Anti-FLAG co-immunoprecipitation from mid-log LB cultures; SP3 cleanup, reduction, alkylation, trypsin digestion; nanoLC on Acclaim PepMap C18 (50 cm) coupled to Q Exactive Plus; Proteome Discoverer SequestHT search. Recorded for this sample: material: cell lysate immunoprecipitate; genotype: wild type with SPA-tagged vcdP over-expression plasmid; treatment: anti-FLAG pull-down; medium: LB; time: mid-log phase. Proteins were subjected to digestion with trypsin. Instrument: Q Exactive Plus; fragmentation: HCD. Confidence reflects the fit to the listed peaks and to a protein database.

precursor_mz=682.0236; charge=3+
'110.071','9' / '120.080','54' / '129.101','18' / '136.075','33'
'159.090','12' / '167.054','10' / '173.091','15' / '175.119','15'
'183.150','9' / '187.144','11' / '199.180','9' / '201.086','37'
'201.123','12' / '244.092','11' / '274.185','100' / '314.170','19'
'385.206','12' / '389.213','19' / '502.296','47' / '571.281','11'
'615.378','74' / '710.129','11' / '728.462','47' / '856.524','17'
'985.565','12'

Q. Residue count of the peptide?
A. Residues: 18.

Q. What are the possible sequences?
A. AELAWQM[+15.9949]VNEGALLIDVR (prob. 0.99)

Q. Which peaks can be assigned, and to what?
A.
ion	m/z
y2	274.19
y5	615.38
y6	728.46
y4	502.30
b2	201.09
b3	314.17
y3	389.21
y8	856.52
y1	175.12
a2	173.09
W immonium	159.09
b4	385.21
y9	985.57
internal NE	244.09
b5	571.28

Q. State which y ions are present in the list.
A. y1, y2, y3, y4, y5, y6, y8 and y9.

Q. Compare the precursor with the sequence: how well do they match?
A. The m/z calculates to 682.0226, so the error is +1.5 ppm.

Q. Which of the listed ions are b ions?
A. b2, b3, b4 and b5.